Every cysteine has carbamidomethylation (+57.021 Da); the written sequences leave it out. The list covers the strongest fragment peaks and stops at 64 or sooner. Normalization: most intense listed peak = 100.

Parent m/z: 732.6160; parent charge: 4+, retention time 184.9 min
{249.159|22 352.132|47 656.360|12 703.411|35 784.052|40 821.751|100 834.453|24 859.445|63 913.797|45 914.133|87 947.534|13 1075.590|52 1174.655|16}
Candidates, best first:
1. GMYLLEEDTREAAHHVQLMGSGTILR (90%)
Mass error: -2.7 ppm; Protein: Pyruvate dehydrogenase E1 component (aceE, Q88QZ5); Species: Pseudomonas putida
Ions assigned:
b_3	352.132
y_12^2	656.360
y_7	703.411
y_21^3	784.052
y_22^3	821.751
y_8	834.453
y_23^3	859.445
y_24^3	913.797
y_24^3+i	914.133
y_9	947.534
y_10	1075.590
y_11	1174.655

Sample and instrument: The biological source of the sample is Pseudomonas putida KT2440. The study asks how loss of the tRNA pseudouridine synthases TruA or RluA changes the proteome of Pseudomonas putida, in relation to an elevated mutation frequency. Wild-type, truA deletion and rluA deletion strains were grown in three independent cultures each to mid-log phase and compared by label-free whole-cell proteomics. Recorded for this sample: strain: PaW85 (KT2440 isogenic); material: whole cells; genotype: rluA deletion; medium: M9 glucose + casamino acids; time: mid-log phase. Digestion protease: trypsin. Source instrument: LTQ Orbitrap XL.